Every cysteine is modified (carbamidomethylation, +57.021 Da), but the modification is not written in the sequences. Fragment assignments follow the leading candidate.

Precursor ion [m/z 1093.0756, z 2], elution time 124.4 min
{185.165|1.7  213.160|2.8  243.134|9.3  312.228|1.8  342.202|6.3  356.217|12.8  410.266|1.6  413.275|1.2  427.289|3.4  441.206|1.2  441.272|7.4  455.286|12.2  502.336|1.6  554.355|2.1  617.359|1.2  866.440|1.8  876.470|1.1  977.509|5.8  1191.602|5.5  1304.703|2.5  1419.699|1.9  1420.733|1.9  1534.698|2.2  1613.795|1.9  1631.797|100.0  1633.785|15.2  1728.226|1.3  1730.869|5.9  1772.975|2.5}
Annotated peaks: 185.165 -> int IV-CO, 213.160 -> int IV, 243.134 -> b2, 312.228 -> int IVV, 342.202 -> int EIV, 356.217 -> b3, 427.289 -> a4, 441.272 -> int EIVV, 455.286 -> b4, 502.336 -> y4, 554.355 -> b5, 617.359 -> y5, 876.470 -> y7, 977.509 -> y8, 1191.602 -> y10, 1304.703 -> y11, 1419.699 -> y12, 1613.795 -> y14-H2O, 1631.797 -> y14, 1730.869 -> y15
Peptide matches:
- IEIVVPDDIVDTCVDTIIR (99%)
Modified residues: only the fixed ones
Molecular formula: C95H161N23O33S
Explained intensity: 87%
Backbone bonds with an ion: 11 of 18
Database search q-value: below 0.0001
Measured neutral mass: 2184.137 Da
Order taken from the database: I1-E2, P6-D7, V10-D11, C13-V14, T16-R19

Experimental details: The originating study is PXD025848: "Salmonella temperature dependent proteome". Sample organism: Salmonella enterica subsp. enterica serovar Typhimurium str. 14028S. The sample: strain: 14028s (NCTC 12023); genotype: wild type; material: whole cell lysate; treatment: growth temperature 20 °C; medium: LB medium. Digest: trypsin. Instrument | Q Exactive.